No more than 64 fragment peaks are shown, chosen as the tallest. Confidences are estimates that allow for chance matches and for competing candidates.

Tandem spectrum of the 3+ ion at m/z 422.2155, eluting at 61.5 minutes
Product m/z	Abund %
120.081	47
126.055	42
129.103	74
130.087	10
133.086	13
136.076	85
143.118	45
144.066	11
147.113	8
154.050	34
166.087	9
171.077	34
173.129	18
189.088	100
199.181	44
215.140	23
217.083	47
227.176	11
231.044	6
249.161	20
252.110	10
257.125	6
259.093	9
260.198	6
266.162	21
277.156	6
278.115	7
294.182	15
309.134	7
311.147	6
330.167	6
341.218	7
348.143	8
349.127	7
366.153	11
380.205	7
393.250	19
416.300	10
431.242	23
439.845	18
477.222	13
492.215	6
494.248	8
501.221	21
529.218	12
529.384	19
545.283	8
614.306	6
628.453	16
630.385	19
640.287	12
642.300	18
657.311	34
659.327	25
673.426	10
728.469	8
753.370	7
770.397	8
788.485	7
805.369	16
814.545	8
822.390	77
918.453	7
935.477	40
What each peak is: 189.088: a2+, 136.076: immonium Y, 822.390: y6+, 120.081: immonium F, 217.083: b2+, 199.181: int. IL-CO, 935.477: y7+, 659.327: y5+, 431.242: y3+, 266.162: int. HK, 642.300: y5-NH3+, 805.369: y6-NH3+, 294.182: y2+, 529.218: int. YNNH, 366.153: int. NNH, 227.176: int. IL, 252.110: int. NH, 166.087: y1+, 545.283: y4+, 494.248: int. NNHK, 918.453: y7-NH3+, 380.205: int. NHK, 278.115: int. YN, 330.167: b3+, 277.156: y2-NH3+
Suggested sequence: SEILYNNHKF [very high]
PTMs: none | Formula: C58H85N15O17 | Calculated mass: 1263.6248 Da | Backbone bonds with an ion: 8 of 9 | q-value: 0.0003 | Protein: Receptor-type tyrosine-protein phosphatase C (PTPRC, P08575) | Position in protein: 369-378 | Observed mass: 1263.625 Da

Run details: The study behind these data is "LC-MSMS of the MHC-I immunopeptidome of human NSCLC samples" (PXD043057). Organism: Homo sapiens. Sample details: material: lung tumor tissue; clinical group: non-small cell lung carcinoma; extract: MHC class I immunoprecipitation (W6/32), eluted peptides. Prep note: protease digestion skipped. Mass spectrometer: orbitrap.